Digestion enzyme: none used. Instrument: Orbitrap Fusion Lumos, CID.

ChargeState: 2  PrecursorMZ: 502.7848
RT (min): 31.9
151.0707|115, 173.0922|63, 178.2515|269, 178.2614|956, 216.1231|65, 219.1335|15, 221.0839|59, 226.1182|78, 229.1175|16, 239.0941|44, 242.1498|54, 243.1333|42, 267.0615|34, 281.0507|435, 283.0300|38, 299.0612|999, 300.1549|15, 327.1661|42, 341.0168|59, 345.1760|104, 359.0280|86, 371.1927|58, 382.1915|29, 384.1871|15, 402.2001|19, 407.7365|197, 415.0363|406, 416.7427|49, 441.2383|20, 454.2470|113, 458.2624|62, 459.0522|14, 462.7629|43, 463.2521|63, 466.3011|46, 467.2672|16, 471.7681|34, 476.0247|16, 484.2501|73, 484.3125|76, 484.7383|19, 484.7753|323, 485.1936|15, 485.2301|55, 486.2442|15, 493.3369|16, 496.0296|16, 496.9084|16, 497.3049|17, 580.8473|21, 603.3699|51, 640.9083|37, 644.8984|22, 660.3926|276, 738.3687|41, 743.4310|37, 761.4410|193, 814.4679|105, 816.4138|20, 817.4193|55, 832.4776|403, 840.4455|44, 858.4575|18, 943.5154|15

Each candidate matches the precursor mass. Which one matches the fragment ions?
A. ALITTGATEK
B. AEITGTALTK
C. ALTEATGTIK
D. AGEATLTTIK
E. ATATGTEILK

The answer is E, ATATGTEILK. Matches among the b and y ions: 2 for A, 2 for B, 2 for C, 2 for D and 10 for E.

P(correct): 99%
Labelled peaks: 603.3699 is y5, 660.3926 is y6, 761.4410 is y7, 832.4776 is y8, 416.7427 is y8²⁺, 467.2672 is y9²⁺, 173.0922 is b2, 345.1760 is b4, 402.2001 is b5, 858.4575 is b9, 484.3125 is y4-H2O, 743.4310 is y7-H2O, 814.4679 is y8-H2O, 407.7365 is y8-H2O²⁺, 458.2624 is y9-H2O²⁺, 226.1182 is b3-H2O, 327.1661 is b4-H2O, 384.1871 is b5-H2O, 840.4455 is b9-H2O